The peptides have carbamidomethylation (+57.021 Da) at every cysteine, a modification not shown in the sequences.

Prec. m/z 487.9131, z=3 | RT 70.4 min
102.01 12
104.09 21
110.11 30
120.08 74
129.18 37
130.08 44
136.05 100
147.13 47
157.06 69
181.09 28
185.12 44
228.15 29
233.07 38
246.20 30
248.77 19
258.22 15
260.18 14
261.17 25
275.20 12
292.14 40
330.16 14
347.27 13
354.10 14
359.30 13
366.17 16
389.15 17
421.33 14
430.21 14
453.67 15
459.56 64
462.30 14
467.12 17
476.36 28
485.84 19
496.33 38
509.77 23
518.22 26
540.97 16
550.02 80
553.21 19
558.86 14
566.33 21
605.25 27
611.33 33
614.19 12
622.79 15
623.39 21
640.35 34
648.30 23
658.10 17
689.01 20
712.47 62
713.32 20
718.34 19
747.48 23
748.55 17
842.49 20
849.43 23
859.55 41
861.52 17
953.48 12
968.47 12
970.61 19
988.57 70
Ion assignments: 147.13 (y1+), 260.18 (y2+), 347.27 (y3+), 275.20 (y5++), 712.47 (y6+), 421.33 (y7++), 970.61 (y8+), 485.84 (y8++), 550.02 (y9++), 129.18 (y1-H2O+), 330.16 (y3-NH3+), 233.07 (b2-H2O+), 110.11 (imm. H), 136.05 (imm. Y), 713.32 (y6+ 13C)
Possible peptides:
* IHLQEEYDSSLK - secure
Modified residues: none; Elemental formula: C64H100N16O23; Theoretical neutral mass: 1460.7147 Da; Precursor error: +1.9 ppm; Intensity explained: 29%; Backbone bonds with an ion: 8 of 11; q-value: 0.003

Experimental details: The sample is from Homo sapiens. Protein cleavage by trypsin. Spectra from Orbitrap Eclipse, fragmentation method HCD. The fragment scans are low resolution (about ±0.5 m/z).